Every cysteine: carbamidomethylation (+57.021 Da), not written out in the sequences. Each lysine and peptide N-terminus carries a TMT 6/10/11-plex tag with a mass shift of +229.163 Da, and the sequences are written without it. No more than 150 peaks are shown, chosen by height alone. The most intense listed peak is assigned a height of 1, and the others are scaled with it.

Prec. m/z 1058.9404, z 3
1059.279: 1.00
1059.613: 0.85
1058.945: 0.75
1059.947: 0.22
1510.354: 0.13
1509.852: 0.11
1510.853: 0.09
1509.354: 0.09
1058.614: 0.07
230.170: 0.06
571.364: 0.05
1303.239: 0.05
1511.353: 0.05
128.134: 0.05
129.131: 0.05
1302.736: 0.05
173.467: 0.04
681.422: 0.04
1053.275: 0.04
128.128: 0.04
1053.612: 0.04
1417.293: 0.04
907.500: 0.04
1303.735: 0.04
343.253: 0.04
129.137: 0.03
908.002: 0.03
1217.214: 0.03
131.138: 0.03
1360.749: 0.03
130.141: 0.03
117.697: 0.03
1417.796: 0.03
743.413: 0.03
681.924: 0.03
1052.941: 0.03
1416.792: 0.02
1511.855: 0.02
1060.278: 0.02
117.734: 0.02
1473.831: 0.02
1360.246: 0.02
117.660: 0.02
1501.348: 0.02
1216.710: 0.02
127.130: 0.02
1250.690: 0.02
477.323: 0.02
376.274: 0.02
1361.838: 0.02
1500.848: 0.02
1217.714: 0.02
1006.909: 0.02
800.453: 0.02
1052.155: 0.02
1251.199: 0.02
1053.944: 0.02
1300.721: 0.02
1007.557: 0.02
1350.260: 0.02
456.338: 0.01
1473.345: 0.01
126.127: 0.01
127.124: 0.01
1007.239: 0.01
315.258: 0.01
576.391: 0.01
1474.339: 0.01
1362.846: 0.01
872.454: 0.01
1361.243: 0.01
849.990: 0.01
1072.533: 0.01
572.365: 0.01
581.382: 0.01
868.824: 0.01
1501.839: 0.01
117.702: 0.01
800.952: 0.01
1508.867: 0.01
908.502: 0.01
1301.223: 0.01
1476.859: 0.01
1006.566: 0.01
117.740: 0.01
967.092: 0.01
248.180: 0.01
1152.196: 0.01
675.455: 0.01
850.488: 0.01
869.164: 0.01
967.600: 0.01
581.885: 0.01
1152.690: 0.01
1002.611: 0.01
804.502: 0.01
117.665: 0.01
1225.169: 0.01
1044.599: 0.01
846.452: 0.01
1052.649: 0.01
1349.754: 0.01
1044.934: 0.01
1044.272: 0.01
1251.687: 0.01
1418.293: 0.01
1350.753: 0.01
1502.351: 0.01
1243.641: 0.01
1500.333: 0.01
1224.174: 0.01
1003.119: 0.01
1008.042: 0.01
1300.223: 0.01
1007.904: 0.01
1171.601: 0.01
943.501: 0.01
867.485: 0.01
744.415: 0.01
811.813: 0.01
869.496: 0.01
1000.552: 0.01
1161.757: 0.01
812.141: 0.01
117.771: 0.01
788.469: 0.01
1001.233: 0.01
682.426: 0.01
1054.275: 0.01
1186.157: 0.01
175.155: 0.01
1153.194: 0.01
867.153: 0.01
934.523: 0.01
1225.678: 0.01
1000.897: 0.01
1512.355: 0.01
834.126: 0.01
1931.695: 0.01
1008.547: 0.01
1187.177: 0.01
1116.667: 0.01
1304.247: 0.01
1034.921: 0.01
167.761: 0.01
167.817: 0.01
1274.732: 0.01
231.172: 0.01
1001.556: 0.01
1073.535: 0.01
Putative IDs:
#1 IIDGDEAEVAKVDAEKEVVTK	0.99
Mods: only the fixed ones; Formula: C129[13C]16H244N28[15N]4O45; Monoisotopic mass: 3173.8207 Da; Precursor error: -6.7 ppm; Explained intensity: 80%; Bonds covered: 18 of 20; Protein: Major facilitator superfamily (MFS) profile domain-containing protein (CTHT_0057310, G0SCI1); Protein positions: 488-508; Species: Chaetomium thermophilum; Observed mass: 3173.799 Da; Residues whose order the peaks leave open: G4-D5, A14-E15
Marked peaks:
376.274 → y1
477.323 → y2
576.391 → y3
675.455 → y4
804.502 → y5
1161.757 → y6
581.382 → y6++
1361.838 → y8
681.422 → y8++
1476.859 → y9
788.469 → y10++
967.092 → y11++
1002.611 → y12++
1052.155 → y13++
1116.667 → y14++
1152.196 → y15++
1216.710 → y16++
1302.736 → y18++
868.824 → y18+++
1360.246 → y19++
1416.792 → y20++
343.253 → b1
456.338 → b2
571.364 → b3
743.413 → b5
872.454 → b6
943.501 → b7
1072.533 → b8
1171.601 → b9
800.453 → b11++
849.990 → b12++
907.500 → b13++
1186.157 → b16++
1250.690 → b17++
1300.223 → b18++
1349.754 → b19++
315.258 → a1
1052.941 → precursor-H2O+++
1058.945 → precursor+++
230.170 → cleaved tag
126.127 → reporter ion
127.124 → reporter ion
127.130 → reporter ion
128.128 → reporter ion
128.134 → reporter ion
129.131 → reporter ion
129.137 → reporter ion
130.141 → reporter ion
131.138 → reporter ion
231.172 → cleaved tag 13C
572.365 → b3 13C
581.885 → y6++ 13C
681.924 → y8++ 13C
682.426 → y8++ 13C2
744.415 → b5 13C
800.952 → b11++ 13C
850.488 → b12++ 13C
869.164 → y18+++ 13C
869.496 → y18+++ 13C2
908.002 → b13++ 13C
908.502 → b13++ 13C2
967.600 → y11++ 13C
1003.119 → y12++ 13C
1052.649 → y13++ 13C
1053.275 → precursor-H2O+++ 13C
1053.612 → precursor-H2O+++ 13C2
1053.944 → precursor-H2O+++ 13C3
1059.279 → precursor+++ 13C
1059.613 → precursor+++ 13C2
1059.947 → precursor+++ 13C3
1073.535 → b8 13C
1152.690 → y15++ 13C
1153.194 → y15++ 13C2
1217.214 → y16++ 13C
1217.714 → y16++ 13C2
1251.199 → b17++ 13C
1300.721 → b18++ 13C
1301.223 → b18++ 13C2
1303.239 → y18++ 13C
1303.735 → y18++ 13C2
1304.247 → y18++ 13C3
1350.260 → b19++ 13C
1350.753 → b19++ 13C2
1360.749 → y19++ 13C
1361.243 → y19++ 13C2
1362.846 → y8 13C
1417.293 → y20++ 13C
1417.796 → y20++ 13C2
1418.293 → y20++ 13C3

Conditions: Organism(s): Thermochaetoides thermophila. The sample: strain: CGMCC 3.17990; material: mycelium; medium: CCM medium; time: 3 days growth; temperature: 30, 50 and 55 °C mixed in one TMT set; fraction: 9. Digestion enzyme: trypsin. Recorded with HCD fragmentation (instrument: Q Exactive Plus).